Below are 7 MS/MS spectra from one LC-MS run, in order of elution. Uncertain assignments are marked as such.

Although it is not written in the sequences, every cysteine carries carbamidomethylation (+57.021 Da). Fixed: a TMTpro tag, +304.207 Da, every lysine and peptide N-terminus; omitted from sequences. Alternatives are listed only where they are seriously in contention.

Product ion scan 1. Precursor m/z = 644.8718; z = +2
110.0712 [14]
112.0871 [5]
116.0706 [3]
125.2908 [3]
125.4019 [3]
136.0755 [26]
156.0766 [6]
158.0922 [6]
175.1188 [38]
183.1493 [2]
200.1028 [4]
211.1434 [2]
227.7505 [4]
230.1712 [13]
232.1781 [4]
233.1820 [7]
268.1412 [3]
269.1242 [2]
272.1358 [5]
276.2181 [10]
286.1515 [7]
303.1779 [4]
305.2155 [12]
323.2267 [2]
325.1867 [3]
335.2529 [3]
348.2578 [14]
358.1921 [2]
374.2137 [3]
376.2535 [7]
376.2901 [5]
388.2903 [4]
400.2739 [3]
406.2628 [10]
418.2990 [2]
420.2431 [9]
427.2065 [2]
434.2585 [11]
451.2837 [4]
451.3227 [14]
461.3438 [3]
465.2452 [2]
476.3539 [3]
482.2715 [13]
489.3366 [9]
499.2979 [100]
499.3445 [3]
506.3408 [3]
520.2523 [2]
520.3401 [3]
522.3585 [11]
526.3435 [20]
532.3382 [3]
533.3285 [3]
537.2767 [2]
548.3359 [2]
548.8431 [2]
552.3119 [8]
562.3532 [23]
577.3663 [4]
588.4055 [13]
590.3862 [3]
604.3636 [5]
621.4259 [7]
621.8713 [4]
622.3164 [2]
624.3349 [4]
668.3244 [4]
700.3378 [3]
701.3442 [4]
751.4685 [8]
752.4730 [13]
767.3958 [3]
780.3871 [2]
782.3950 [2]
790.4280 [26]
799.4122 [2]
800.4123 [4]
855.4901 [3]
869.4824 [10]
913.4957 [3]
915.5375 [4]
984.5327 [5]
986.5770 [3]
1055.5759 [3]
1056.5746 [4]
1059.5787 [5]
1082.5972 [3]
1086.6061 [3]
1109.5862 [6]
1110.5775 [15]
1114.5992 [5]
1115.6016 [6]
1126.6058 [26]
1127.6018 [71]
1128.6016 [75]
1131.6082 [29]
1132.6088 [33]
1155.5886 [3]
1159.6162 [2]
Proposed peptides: {"ALVYYAQR selected as M+1": 0.95}
Molecular formula: C54[13C]7H95N13[15N]2O15 | Bond coverage: 7 of 7 | Taxon: Homo sapiens
Fragment ions:
mz,ion
175.1188,y1
136.0755,imm Y
348.2578,a1
588.4055,b3
752.4730,b4 M+1
305.2155,tag ion
489.3366,b2
751.4685,b4
286.1515,y2-NH3
376.2535,b1
158.0922,y1-NH3
112.0871,imm R-NH3
701.3442,y5 M+1
800.4123,y6 M+1
303.1779,y2
374.2137,y3
700.3378,y5
461.3438,a2
537.2767,y4
520.2523,y4-NH3
799.4122,y6

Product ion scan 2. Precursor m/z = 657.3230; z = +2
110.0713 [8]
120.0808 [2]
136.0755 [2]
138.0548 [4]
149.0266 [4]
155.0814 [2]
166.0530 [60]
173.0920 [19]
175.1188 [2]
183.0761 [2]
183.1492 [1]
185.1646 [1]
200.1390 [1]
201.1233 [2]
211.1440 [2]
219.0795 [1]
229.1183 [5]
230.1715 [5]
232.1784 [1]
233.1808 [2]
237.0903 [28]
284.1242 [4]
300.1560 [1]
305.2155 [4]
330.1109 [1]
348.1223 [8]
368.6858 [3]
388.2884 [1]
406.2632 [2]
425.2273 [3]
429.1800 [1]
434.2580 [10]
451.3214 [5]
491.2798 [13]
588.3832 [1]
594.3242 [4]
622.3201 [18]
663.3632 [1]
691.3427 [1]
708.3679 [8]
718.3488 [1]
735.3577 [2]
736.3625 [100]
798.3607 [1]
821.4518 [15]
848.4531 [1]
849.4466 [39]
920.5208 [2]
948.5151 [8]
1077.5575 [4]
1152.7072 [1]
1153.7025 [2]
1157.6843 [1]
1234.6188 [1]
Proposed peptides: {"EGMNIVEAM(+15.99)": 0.99}
Molecular formula: C48[13C]7H93N11[15N]2O19S2 | Bond coverage: 8 of 8 | Taxon: Homo sapiens
Fragment ions:
mz,ion
736.3625,b4
166.0530,y1
849.4466,b5
237.0903,y2
173.0920,y2-CH4SO
622.3201,b3
821.4518,a5
491.2798,b2
434.2580,b1
948.5151,b6
708.3679,a4
348.1223,y3-H2O
229.1183,int. VE
305.2155,tag ion
594.3242,a3
1077.5575,b7
406.2632,a1
201.1233,int. VE-CO
920.5208,a6
219.0795,y2-H2O
718.3488,b4-H2O
300.1560,int. VEA

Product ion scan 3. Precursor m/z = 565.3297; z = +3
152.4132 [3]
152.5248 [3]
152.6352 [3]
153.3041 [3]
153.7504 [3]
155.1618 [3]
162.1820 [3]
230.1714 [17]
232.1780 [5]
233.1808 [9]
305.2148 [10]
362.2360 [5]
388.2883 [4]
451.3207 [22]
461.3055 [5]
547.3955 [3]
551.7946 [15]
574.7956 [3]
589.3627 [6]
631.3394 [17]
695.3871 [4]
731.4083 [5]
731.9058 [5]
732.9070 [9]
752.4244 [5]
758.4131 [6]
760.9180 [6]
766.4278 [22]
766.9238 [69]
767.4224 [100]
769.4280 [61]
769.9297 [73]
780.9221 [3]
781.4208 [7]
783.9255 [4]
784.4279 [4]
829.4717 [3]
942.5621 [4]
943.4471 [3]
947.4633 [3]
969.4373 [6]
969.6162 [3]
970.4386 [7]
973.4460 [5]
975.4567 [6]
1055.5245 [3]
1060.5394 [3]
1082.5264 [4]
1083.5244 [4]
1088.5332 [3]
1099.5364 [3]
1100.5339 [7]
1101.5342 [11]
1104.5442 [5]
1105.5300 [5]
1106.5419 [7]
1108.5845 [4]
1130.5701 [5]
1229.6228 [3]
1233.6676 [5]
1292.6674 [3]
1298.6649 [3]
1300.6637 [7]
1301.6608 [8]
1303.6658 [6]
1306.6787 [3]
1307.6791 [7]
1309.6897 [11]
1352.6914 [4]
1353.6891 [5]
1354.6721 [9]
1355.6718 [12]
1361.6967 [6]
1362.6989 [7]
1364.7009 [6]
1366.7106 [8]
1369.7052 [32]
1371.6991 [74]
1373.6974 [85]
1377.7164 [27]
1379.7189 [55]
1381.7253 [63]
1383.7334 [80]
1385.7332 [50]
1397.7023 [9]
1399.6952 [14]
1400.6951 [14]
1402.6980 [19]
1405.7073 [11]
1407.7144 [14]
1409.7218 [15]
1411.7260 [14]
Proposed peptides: {"GVQYLNEIK plus a sodium ion in place of a proton (+21.982 Da), site not determined": 0.40}
Fragment ions:
mz,ion
451.3207,y1
305.2148,tag ion
589.3627,b3
1233.6676,y7
461.3055,b2
1130.5701,b7
362.2360,b1
752.4244,b4
942.5621,y5
829.4717,y4

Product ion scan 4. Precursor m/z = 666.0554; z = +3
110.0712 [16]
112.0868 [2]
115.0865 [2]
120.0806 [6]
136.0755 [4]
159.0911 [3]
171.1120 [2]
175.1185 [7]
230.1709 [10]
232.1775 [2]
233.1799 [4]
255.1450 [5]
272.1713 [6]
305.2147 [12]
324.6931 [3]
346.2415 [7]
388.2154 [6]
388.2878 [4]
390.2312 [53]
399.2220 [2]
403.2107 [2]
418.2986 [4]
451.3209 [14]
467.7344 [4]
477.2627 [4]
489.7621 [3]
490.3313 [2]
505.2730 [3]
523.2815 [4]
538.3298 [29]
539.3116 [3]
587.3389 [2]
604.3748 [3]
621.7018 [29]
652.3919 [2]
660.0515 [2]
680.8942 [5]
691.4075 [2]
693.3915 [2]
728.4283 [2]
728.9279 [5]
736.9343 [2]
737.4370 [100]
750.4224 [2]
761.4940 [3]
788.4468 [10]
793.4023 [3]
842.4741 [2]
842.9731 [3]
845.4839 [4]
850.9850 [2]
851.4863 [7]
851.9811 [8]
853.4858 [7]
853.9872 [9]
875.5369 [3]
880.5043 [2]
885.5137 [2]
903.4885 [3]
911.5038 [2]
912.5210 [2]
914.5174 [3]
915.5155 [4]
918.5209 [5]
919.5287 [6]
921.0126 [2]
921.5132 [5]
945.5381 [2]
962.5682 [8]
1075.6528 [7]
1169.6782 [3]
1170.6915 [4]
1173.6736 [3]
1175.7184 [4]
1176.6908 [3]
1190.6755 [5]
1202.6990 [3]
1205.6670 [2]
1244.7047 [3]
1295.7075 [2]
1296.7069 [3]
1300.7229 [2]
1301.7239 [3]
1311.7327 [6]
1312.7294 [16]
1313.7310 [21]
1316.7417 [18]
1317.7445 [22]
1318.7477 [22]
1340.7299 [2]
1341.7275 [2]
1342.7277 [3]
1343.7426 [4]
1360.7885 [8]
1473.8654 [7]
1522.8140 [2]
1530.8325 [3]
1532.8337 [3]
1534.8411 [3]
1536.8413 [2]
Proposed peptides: {"W(+31.99)IGLDLSNGKPR": 0.90}
Molecular formula: C77[13C]14H148N20[15N]4O25 | Bond coverage: 10 of 11 | Taxon: Homo sapiens
Fragment ions:
mz,ion
737.4370,y11++
538.3298,y7++
305.2147,tag ion
853.9872,b10-H2O++
1360.7885,y10
962.5682,y6
175.1185,y1
1473.8654,y11
1075.6528,y7
272.1713,y2
728.9279,y11-NH3++
1190.6755,y8
255.1450,y2-NH3
680.8942,y10++
1343.7426,y10-NH3
523.2815,b1
903.4885,b5-H2O
159.0911,imm W
875.5369,y5
604.3748,int. NGK
761.4940,y4
660.0515,precursor-H2O+++
399.2220,int. IGLD
652.3919,y9++
693.3915,b3
112.0868,imm R-NH3
945.5381,y6-NH3
728.4283,y11-H2O++
691.4075,int. SNGK

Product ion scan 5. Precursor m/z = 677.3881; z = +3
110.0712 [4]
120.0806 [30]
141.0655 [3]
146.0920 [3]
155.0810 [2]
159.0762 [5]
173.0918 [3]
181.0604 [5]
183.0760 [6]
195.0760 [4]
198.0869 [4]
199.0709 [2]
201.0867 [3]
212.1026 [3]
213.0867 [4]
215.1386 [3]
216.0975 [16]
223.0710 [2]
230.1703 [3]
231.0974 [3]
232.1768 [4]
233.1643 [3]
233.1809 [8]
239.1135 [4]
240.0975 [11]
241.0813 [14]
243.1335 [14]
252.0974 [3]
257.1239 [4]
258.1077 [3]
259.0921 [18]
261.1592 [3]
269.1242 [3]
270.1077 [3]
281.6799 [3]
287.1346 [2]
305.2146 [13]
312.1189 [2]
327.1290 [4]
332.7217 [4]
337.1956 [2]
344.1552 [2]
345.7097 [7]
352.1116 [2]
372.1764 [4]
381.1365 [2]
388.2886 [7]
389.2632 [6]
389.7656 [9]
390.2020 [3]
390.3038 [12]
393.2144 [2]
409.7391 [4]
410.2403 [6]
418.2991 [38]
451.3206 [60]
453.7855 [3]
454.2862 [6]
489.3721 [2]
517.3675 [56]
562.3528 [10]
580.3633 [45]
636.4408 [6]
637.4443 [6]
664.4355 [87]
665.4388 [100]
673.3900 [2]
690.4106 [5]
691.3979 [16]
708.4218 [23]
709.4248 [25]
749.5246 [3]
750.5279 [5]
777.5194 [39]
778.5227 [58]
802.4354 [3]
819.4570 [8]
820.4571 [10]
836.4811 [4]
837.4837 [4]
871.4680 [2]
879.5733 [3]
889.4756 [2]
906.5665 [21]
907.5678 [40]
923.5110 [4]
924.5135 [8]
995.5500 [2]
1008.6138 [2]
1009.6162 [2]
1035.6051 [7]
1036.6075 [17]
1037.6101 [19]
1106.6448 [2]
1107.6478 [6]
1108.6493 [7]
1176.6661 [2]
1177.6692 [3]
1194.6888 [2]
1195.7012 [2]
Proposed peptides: {"IVFLEEASQQEK selected as M+1": 0.99}
Molecular formula: C79[13C]14H151N17[15N]4O28 | Bond coverage: 11 of 11 | Taxon: Homo sapiens
Fragment ions:
mz,ion
665.4388,b3 M+1
664.4355,b3
451.3206,y1
778.5227,b4 M+1
517.3675,b2
580.3633,y2
907.5678,b5 M+1
777.5194,b4
418.2991,b1
120.0806,imm F
709.4248,y3 M+1
708.4218,y3
906.5665,b5
1037.6101,b6 M+2
259.0921,int. EE
1036.6075,b6 M+1
691.3979,y3-NH3
216.0975,int. SQ
241.0813,int. EE-H2O
243.1335,int. LE
305.2146,tag ion
390.3038,a1
240.0975,int. QE-H2O
820.4571,y4-NH3 M+1
562.3528,y2-H2O
924.5135,y5 M+1
819.4570,y4-NH3
1035.6051,b6
1108.6493,b7 M+2
345.7097,y3-H2O++
637.4443,a3 M+1
410.2403,y4-H2O++ M+1
636.4408,a3
183.0760,int. EA-H2O
1107.6478,b7 M+1
159.0762,int. AS
750.5279,a4 M+1
690.4106,y3-H2O
837.4837,y4 M+1
198.0869,int. SQ-H2O
923.5110,y5
409.7391,y4-H2O++
257.1239,int. QQ
836.4811,y4
372.1764,int. LEE
215.1386,int. LE-CO
258.1077,int. QE
231.0974,int. EE-CO
269.1242,int. ASQ-H2O
749.5246,a4
173.0918,int. EA-CO
390.2020,int. FLE
233.1643,int. FL-CO
281.6799,y2-H2O++
261.1592,int. FL
201.0867,int. EA
141.0655,int. AS-H2O
489.3721,a2
344.1552,int. SQQ
287.1346,int. ASQ
1106.6448,b7

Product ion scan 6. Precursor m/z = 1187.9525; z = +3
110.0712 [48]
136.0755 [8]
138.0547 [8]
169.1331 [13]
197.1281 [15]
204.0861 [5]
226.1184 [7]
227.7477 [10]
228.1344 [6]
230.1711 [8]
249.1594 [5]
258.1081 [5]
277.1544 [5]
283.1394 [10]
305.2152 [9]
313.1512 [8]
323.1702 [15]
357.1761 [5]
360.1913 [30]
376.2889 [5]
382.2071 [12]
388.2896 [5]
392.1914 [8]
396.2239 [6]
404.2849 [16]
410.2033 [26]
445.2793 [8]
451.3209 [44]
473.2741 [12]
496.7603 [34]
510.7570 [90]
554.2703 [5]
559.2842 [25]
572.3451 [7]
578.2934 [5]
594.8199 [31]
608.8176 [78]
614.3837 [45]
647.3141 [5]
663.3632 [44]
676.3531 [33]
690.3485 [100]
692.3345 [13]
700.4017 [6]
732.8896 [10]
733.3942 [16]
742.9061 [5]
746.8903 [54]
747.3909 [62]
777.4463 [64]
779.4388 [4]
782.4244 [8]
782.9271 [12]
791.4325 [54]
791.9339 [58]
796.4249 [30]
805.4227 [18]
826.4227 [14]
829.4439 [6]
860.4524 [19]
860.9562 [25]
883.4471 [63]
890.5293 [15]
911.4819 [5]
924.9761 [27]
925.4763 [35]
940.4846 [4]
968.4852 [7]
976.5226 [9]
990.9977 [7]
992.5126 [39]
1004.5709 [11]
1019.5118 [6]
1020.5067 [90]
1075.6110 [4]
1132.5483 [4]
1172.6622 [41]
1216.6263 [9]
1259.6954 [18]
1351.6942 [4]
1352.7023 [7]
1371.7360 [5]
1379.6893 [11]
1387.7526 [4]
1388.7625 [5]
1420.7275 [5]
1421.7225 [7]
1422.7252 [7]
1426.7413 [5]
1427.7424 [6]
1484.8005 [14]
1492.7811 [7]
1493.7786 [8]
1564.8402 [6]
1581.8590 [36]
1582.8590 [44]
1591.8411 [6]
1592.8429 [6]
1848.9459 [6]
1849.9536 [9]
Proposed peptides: {"VSGDYGHPVYIVQEMPPQSPANIYYK selected as M+1": 0.99}
Molecular formula: C152[13C]14H248N34[15N]4O46S | Bond coverage: 23 of 25
Fragment ions:
mz,ion
690.3485,b10++
1020.5067,b7
510.7570,b7++
608.8176,b9++
777.4463,y3
883.4471,b6
747.3909,b11++ M+1
791.9339,y11++ M+1
746.8903,b11++
791.4325,y11++
110.0712,imm H
614.3837,y2
663.3632,b4
1582.8590,y11 M+1
451.3209,y1
1172.6622,y7
992.5126,a7
1581.8590,y11
925.4763,b14++ M+1
796.4249,b12++
360.1913,int. PVY
924.9761,b14++
410.2033,int. PPQS
860.9562,b13++ M+1
559.2842,b8++
860.4524,b13++
1259.6954,y8
404.2849,b1
197.1281,int. PV
890.5293,y4
323.1702,int. PPQ
1484.8005,y10
826.4227,b5
169.1331,int. PV-CO
782.9271,y11-NH3++
473.2741,int. PVYI
1004.5709,y5
1379.6893,b10
283.1394,int. PAN
1849.9536,b14 M+1
1216.6263,b9
305.2152,tag ion
313.1512,int. PQS
1493.7786,b11 M+1
782.4244,y11-H2O++
136.0755,imm Y
572.3451,int. PVYIV
1492.7811,b11
1352.7023,a10 M+1
226.1184,int. PQ
1592.8429,b12 M+1
1848.9459,b14
1564.8402,y11-NH3
1591.8411,b12
396.2239,int. PANI
700.4017,int. PVYIVQ
228.1344,int. VQ
376.2889,a1
357.1761,int. VQE
742.9061,y10++
578.2934,int. PPQSPA
1388.7625,y9 M+1
277.1544,int. YI
249.1594,int. YI-CO
258.1081,int. QE
1075.6110,y6
1351.6942,a10
1387.7526,y9

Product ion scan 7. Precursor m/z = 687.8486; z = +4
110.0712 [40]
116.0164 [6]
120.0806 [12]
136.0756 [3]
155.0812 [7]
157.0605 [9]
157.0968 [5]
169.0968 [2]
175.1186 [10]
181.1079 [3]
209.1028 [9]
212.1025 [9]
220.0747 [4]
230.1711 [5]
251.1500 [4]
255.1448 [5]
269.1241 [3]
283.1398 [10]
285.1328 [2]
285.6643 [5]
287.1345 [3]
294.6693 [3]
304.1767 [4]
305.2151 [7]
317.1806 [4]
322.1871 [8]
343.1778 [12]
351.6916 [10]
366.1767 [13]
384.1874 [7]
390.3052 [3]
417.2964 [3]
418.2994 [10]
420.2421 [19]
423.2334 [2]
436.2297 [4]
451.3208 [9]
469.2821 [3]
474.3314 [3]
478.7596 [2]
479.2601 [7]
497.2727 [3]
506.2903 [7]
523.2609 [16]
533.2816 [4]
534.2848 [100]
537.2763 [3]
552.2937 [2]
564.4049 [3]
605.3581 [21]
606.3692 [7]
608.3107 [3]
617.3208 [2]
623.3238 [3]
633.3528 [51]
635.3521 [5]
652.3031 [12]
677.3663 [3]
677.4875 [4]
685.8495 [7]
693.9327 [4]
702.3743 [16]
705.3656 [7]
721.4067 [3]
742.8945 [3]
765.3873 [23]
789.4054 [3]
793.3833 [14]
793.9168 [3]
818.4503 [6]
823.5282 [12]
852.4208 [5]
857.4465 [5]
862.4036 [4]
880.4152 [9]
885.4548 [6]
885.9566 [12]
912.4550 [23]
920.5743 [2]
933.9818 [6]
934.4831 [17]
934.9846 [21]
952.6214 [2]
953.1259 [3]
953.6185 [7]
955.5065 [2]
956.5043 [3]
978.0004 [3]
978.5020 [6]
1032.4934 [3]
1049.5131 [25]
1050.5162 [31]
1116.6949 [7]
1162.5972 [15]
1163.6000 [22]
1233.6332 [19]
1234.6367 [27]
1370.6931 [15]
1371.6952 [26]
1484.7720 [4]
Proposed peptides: {"DNVCSPGGATIHALHFLESGGFR selected as M+2": 0.99}
Molecular formula: C114[13C]7H185N33[15N]2O36S | Bond coverage: 17 of 22 | Taxon: Homo sapiens
Fragment ions:
mz,ion
534.2848,b2
633.3528,b3
110.0712,imm H
1050.5162,y9 M+1
1234.6367,y11 M+1
1371.6952,y12 M+1
1049.5131,y9
912.4550,y8
765.3873,y7
1163.6000,y10 M+1
605.3581,a3
934.9846,y18++ M+2
1233.6332,y11
420.2421,b1
934.4831,y18++ M+1
523.2609,y5
1162.5972,y10
1370.6931,y12
793.3833,b4
885.9566,y17++ M+1
120.0806,imm F
652.3031,y6
283.1398,int. PGGA
175.1186,y1
212.1025,int. PGG
880.4152,b5
209.1028,int. HA
322.1871,y2
305.2151,tag ion
155.0812,int. PG
506.2903,a2
384.1874,int. PGGAT
685.8495,y12++
885.4548,y17++
933.9818,y18++
852.4208,a5
862.4036,b5-H2O
251.1500,int. IH
304.1767,y2-H2O
436.2297,y4
608.3107,y11-H2O++
497.2727,int. PGGATI
287.1345,int. GGAT
181.1079,int. HA-CO
1032.4934,y9-NH3
617.3208,y11++
285.1328,int. HF
423.2334,int. ATIH

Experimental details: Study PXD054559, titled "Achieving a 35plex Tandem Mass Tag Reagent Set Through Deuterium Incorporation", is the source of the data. Organism(s): Homo sapiens. Sample details: material: cells. The peptides result from digestion with trypsin. Fragmentation was carried out by HCD.